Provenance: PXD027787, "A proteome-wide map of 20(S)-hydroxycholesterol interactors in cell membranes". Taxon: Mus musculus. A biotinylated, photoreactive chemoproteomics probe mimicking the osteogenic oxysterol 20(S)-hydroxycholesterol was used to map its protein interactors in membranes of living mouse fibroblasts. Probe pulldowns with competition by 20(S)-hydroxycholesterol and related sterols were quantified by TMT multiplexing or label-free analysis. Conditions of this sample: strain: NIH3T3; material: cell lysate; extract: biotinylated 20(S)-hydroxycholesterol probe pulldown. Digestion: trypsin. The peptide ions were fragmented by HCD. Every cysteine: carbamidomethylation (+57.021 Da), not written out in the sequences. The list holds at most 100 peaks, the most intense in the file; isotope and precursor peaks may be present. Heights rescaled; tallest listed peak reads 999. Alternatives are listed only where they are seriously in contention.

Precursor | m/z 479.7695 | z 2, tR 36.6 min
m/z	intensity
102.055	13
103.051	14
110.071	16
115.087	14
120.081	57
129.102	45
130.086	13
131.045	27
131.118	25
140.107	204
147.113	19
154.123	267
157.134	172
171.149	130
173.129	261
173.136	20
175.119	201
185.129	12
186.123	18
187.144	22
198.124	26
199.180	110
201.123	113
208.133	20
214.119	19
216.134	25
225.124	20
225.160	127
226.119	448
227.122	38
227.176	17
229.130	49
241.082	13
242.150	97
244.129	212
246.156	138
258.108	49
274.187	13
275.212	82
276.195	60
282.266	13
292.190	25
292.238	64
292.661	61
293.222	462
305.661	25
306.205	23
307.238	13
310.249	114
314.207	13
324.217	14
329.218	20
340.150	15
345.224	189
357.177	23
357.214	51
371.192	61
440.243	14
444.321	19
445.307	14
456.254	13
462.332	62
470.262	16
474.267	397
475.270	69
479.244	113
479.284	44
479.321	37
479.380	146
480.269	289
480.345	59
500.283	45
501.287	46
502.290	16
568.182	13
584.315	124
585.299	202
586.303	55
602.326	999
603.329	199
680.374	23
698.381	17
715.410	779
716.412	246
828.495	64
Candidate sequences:
* (+43.01)-SIIQEVAR, 0.90
Modified residues: carbamylation on the N-terminus
Theoretical neutral mass: 957.5243 Da
Backbone bonds with an ion: 7 of 7
From protein: Protein disulfide-isomerase TMX3 (Tmx3, Q8BXZ1)
Taxon: Mus musculus
Measured neutral mass: 957.524 Da
Marked peaks:
175.119 y1
246.156 y2
345.224 y3
474.267 y4
602.326 y5
715.410 y6
828.495 y7
131.045 b1
244.129 b2
357.214 b3
229.130 y2-NH3
456.254 y4-H2O
584.315 y5-H2O
585.299 y5-NH3
292.661 y5-H2O(2+)
698.381 y6-NH3
226.119 b2-H2O
103.051 a1
216.134 a2
329.218 a3
199.180 internal II-CO
227.176 internal II
242.150 internal IQ
258.108 internal QE
357.177 internal QEV
371.192 internal IQE
470.262 internal IQEV
102.055 Imm-E
227.122 b2-H2O isotope
475.270 y4 isotope
586.303 y5-NH3 isotope
603.329 y5 isotope
716.412 y6 isotope